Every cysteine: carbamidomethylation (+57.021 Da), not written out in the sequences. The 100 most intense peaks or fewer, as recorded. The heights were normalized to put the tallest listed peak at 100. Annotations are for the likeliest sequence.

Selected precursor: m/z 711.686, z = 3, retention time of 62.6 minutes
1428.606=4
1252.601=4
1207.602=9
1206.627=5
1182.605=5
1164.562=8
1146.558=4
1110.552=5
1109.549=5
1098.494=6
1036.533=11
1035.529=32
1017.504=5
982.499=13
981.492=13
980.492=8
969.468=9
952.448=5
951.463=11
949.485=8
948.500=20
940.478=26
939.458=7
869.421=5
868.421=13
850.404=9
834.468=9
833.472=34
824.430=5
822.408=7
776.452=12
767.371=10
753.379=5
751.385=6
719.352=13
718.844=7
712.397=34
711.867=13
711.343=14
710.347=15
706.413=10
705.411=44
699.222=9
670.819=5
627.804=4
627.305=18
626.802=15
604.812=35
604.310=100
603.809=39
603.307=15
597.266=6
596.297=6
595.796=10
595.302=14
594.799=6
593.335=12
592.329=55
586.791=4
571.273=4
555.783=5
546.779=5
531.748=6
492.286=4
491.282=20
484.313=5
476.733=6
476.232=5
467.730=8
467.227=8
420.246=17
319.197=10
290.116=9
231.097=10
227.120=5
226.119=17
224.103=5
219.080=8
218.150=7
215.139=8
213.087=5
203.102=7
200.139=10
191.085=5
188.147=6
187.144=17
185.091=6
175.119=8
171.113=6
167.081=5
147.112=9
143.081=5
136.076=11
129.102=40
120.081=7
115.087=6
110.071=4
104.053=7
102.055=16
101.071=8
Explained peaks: 147.112 y1 +K, 218.150 y2 +A, 319.197 y3 +T, 420.246 y4 +T, 491.282 y5 +A, 592.329 y6 +T, 705.411 y7 +L, 776.452 y8 +A, 833.472 y9 +G, 948.500 y10 +D, 1035.529 y11 +S, 1164.562 y12 +E, 597.266 b5, 767.371 b7 +LG, 868.421 b8 +T, 969.468 b9 +T, 129.102 y1-H2O, 200.139 y2-H2O, 1146.558 y12-H2O, 850.404 b8-H2O, 951.463 b9-H2O, 952.448 b9-NH3, 476.232 b9-H2O 2+, 102.055 Imm-E, 104.053 Imm-M, 136.076 Imm-Y, 476.733 b9-H2O 2+ isotope, 492.286 y5 isotope, 593.335 y6 isotope, 706.413 y7 isotope, 834.468 y9 isotope, 869.421 b8 isotope, 1036.533 y11 isotope
Putative IDs:
  KYSMSLGTTESDGALTATTAK, confident
Formula: C89H149N23O35S | Calculated mass: 2132.0307 Da | Share of listed intensity explained: 40% | Bonds covered: 15 of 20 | Observed mass: 2132.036 Da | Order not fixed by the main ion series: K1-S5, L6-G7

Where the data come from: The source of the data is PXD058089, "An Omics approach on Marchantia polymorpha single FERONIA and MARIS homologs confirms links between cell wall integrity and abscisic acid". Sample species: Marchantia polymorpha. Cleaved with trypsin. Peptides were fragmented with HCD and the spectra were recorded on Q Exactive Plus.